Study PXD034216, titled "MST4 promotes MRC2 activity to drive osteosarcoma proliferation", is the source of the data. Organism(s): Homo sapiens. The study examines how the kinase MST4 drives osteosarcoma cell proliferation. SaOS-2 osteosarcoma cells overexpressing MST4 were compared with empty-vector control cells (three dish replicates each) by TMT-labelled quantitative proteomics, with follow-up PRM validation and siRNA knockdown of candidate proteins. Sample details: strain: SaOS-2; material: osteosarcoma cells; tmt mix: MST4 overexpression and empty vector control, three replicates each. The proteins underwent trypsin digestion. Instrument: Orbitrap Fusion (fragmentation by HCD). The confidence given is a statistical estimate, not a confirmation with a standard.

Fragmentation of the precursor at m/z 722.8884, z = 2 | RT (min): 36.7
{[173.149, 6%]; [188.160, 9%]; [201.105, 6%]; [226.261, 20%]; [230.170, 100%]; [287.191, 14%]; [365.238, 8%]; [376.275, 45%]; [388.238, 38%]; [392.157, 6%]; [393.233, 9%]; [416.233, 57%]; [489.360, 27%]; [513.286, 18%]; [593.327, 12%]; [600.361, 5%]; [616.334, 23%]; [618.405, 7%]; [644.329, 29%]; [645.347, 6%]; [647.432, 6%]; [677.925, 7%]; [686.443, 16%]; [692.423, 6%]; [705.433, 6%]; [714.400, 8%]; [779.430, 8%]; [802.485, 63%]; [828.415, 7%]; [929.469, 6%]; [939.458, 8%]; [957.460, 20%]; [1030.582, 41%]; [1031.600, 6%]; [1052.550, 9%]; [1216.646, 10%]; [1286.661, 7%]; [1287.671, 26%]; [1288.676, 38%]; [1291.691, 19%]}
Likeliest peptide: (tmt)-YLC(cam)SVC(cam)GK(tmt)
Conf.: 0.90
Modified residues: a TMT 6/10/11-plex tag on the N-terminus, carbamidomethylation on C3, carbamidomethylation on C6 and a TMT 6/10/11-plex tag on K8 | Calculated monoisotopic mass: 1443.7620 Da | Bond coverage: 5 of 7 | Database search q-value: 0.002 | Protein match: Zinc finger and BTB domain-containing protein 11 (ZBTB11, O95625) | Protein positions: 735-742 | Species: Homo sapiens | Order taken from the database: S4-V5, C6-G7
Assigned peaks: cleaved tag = 230.170; a1 = 365.238; y1 = 376.275; b1 = 393.233; y3 = 593.327; y5 = 779.430; y6 = 939.458; y7 = 1052.550